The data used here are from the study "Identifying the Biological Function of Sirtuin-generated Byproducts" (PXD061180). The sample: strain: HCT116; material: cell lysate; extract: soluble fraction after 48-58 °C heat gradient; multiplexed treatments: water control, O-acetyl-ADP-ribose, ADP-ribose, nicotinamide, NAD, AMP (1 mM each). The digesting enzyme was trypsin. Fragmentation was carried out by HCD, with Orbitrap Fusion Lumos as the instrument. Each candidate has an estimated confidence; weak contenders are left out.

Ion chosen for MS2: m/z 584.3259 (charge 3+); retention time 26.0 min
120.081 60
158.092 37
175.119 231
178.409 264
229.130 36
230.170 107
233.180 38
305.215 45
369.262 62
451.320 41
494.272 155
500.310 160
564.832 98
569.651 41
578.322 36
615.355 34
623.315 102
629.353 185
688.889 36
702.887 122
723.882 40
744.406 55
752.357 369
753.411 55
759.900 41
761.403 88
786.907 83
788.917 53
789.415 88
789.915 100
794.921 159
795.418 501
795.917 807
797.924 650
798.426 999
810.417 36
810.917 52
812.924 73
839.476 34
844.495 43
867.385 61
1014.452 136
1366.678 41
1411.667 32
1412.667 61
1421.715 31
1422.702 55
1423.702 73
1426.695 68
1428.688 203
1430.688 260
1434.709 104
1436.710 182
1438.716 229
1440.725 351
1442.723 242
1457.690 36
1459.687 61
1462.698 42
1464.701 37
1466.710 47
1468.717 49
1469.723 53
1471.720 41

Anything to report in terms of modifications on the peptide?
Yes. Mods: a TMTpro tag on the N-terminus and a TMTpro tag on K1.

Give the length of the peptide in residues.
It contains 9 residues.

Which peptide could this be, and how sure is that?
[TMTpro]-K[TMTpro]FDEEFTAR
Conf.: confident, 99%
Next best: none found

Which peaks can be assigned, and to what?
120.081 is imm F, 158.092 is y1-NH3, 175.119 is y1, 229.130 is y2-NH3, 305.215 is intact tag, 369.262 is b1 2+, 494.272 is y4, 500.310 is b3 2+, 564.832 is b4 2+, 578.322 is precursor-H2O 3+, 623.315 is y5, 629.353 is b5 2+, 702.887 is b6 2+, 744.406 is b7-H2O 2+, 752.357 is y6, 753.411 is b7 2+, 867.385 is y7, 1014.452 is y8

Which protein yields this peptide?
Protein diaphanous homolog 2 (DIAPH2, O60879), residues 503 to 511.

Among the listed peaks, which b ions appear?
b1, b3, b4, b5, b6 and b7.

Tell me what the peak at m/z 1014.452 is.
That peak, m/z 1014.452, is y8: the last 8 residues (FDEEFTAR), charge 1+.

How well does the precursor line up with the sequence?
The calculated m/z comes out at 584.3255, for an error of +0.7 ppm.